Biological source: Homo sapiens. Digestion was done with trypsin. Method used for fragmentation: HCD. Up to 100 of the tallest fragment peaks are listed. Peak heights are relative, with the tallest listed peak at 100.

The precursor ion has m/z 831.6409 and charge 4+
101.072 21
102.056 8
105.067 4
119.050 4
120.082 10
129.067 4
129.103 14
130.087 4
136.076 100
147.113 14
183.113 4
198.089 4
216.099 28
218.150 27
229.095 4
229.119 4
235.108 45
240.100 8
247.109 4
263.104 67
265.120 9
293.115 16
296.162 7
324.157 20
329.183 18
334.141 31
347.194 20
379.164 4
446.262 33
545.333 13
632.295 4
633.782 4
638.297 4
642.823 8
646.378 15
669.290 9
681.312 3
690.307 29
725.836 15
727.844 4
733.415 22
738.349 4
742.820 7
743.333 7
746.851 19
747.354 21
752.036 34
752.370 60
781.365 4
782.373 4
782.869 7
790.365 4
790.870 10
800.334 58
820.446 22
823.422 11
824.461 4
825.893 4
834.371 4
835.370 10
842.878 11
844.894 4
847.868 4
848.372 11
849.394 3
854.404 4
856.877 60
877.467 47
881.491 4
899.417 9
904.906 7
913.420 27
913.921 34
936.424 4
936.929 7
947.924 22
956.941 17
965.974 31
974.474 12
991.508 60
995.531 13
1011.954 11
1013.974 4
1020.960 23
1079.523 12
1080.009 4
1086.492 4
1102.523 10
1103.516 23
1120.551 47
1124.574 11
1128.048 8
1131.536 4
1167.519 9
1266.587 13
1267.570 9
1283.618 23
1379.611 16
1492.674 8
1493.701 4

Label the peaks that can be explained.
147.113 -> y1 +K; 218.150 -> y2 +A; 347.194 -> y3 +E; 446.262 -> y4 +V; 545.333 -> y5 +V; 646.378 -> y6 +T; 733.415 -> y7 +S; 820.446 -> y8 +S; 877.467 -> y9 +G; 991.508 -> y10 +N; 1120.551 -> y11 +E; 1283.618 -> y12 +Y; 263.104 -> b2 +DF; 334.141 -> b3 +A; 742.820 -> b13^2; 800.334 -> b14^2 +D; 856.877 -> b15^2 +L; 913.420 -> b16^2 +L; 956.941 -> b17^2 +S; 638.297 -> b17^3; 1020.960 -> b18^2 +Q; 835.370 -> b22^3; 129.103 -> y1-18; 130.087 -> y1-17; 329.183 -> y3-18; 974.474 -> y10-17; 1103.516 -> y11-17; 1266.587 -> y12-17; 669.290 -> b12-18^2; 847.868 -> b15-18^2; 848.372 -> b15-17^2; 904.906 -> b16-17^2; 947.924 -> b17-18^2; 1011.954 -> b18-18^2; 235.108 -> a2; 198.089 -> int(SQ-18); 216.099 -> int(SQ); 229.119 -> int(DL); 265.120 -> int(YE-28); 293.115 -> int(YE); 379.164 -> int(SQY); 101.072 -> imm. Q; 102.056 -> imm. E; 120.082 -> imm. F; 136.076 -> imm. Y; 913.921 -> b16^2 iso1

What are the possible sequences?
DFAPSEKHEQADEDLLSQYENGSSTVVEAK (firm, 99%)